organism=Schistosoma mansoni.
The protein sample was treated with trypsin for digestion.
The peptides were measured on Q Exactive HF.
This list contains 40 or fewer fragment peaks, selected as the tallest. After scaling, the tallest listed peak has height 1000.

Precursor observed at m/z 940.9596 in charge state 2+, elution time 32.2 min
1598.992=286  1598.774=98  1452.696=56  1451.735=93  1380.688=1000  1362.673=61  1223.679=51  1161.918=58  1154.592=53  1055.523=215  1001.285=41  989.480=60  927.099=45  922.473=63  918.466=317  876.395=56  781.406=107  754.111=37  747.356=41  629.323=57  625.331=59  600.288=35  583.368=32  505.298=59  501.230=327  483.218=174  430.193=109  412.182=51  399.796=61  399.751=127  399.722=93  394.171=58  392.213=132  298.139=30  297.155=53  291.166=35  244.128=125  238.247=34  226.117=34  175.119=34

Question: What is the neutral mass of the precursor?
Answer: The neutral mass is 1879.905 Da, from (m/z − 1.00728) × 2.

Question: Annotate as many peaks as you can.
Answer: 291.17 -> y(3) +GSK | 392.21 -> y(4) +T | 505.30 -> y(5) +I | 781.41 -> y(7) +FE | 918.47 -> y(8) +H | 1055.52 -> y(9) +H | 1154.59 -> y(10) +V | 1380.69 -> y(12) +PE | 1451.74 -> y(13) +A | 430.19 -> b(4) | 501.23 -> b(5) +A | 1362.67 -> y(12)-H2O | 412.18 -> b(4)-H2O | 483.22 -> b(5)-H2O | 244.13 -> DK internal | 298.14 -> APE internal | 600.29 -> PEVHH internal | 747.36 -> PEVHHF internal

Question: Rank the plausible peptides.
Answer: ADDKAPEVHHFEITGSK
Posterior probability: 99%

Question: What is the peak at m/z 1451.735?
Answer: What appears at m/z 1451.735 is y(13), namely the last 13 residues (APEVHHFEITGSK), charge 1+.

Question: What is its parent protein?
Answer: Calcium-transporting ATPase (A0A5K4EN06), residues 372 to 388; the same sequence is also encoded elsewhere (other genes: 2).